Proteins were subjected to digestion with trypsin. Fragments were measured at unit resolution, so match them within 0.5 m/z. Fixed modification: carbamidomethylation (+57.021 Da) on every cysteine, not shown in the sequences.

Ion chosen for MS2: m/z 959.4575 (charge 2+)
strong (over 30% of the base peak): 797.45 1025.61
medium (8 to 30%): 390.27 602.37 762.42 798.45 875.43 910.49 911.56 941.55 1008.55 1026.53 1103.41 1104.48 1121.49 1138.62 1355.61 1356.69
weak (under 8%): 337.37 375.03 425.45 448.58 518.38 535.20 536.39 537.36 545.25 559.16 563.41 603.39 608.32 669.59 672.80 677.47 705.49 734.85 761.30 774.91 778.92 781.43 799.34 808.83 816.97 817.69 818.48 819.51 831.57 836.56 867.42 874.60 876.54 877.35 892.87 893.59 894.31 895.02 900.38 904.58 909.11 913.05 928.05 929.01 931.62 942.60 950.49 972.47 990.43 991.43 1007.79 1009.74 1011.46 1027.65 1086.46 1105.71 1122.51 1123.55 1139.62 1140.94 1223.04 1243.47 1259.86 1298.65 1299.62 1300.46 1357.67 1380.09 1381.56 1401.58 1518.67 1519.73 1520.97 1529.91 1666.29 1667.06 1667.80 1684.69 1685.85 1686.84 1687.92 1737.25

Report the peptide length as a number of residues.
It contains 18 residues.

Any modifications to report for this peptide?
No.

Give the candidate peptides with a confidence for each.
LGDGGYGCIDLPYFGVSK - firm

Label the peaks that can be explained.
390.27,y4
537.36,y5
797.45,y7
910.49,y8
1025.61,y9
1138.62,y10
1298.65,y11
1355.61,y12
1518.67,y13
816.97,y15^2
1121.49,b11
1381.56,b13
1684.69,b16
545.25,b6-H2O
602.37,b7-H2O
762.42,b8-H2O
875.43,b9-H2O
990.43,b10-H2O
1103.41,b11-H2O
535.20,a6
1008.55,y9-NH3 or b10
950.49,precursor-H2O^2
603.39,b7-H2O+i
798.45,y7+i
876.54,b9-H2O+i
911.56,y8+i
991.43,b10-H2O+i
1026.53,y9+i
1104.48,b11-H2O+i
1122.51,b11+i
1139.62,y10+i
1356.69,y12+i
1519.73,y13+i
1685.85,b16+i

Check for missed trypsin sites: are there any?
No missed sites.

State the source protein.
VWFD domain-containing protein (A0A516EZ43), residues 200 to 217.

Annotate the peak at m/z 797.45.
The ion y7 accounts for m/z 797.45: the last 7 residues (PYFGVSK), charge 1+.

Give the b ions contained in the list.
b11, b13 and b16.